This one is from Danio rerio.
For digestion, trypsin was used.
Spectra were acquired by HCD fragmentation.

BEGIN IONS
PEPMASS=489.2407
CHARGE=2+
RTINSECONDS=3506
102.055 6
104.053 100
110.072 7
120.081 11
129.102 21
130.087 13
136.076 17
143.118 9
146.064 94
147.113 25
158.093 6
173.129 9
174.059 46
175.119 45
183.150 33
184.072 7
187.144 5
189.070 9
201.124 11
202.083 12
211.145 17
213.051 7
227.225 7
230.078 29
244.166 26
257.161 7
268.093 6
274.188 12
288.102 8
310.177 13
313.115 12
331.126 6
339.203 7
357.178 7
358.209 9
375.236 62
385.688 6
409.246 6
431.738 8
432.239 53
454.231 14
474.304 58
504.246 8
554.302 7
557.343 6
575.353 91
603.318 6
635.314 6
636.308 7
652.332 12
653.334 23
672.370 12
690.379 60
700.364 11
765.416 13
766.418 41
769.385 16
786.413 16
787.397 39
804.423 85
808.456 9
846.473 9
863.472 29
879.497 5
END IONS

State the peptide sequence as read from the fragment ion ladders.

Converting the precursor at m/z 489.2407 (2+) to neutral mass gives 976.467 Da.

Take water plus a proton (19.018) as the start and read the y series from the C-terminus:
y1 175.119: +156.101 = R
y2 274.188: +99.069 = V
y3 375.236: +101.048 = T
y4 474.304: +99.068 = V
y5 575.353: +101.049 = T
y6 690.379: +115.026 = D
y7 804.423: +114.044 = N
Whole peptide (MH+) minus the last y ion: 173.05 = M with the terminal +42.01

b ions: N-terminus first, starting mass one proton (1.007):
b1 174.059: +173.052 = M with the terminal +42.01
b2 288.102: +114.043 = N

Peptide matched to the spectrum: [Acetyl]-MNDTVTVR, computed mass 976.465 Da.

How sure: very strong
Ion assignments: {"immonium M": 104.053, "a1": 146.064, "y1-NH3": 158.093, "int(TV-CO)": 173.129, "b1": 174.059, "y1": 175.119, "int(TV)": 201.124, "int(ND-CO)": 202.083, "int(ND)": 230.078, "y2-NH3": 257.161, "y2": 274.188, "b2": 288.102, "int(NDT-H2O)": 313.115, "int(NDT)": 331.126, "y3-NH3": 358.209, "y3": 375.236, "y4": 474.304, "y5-H2O": 557.343, "y5": 575.353, "y6-H2O": 672.370, "y6": 690.379, "y7-H2O": 786.413, "y7-NH3": 787.397, "y7": 804.423}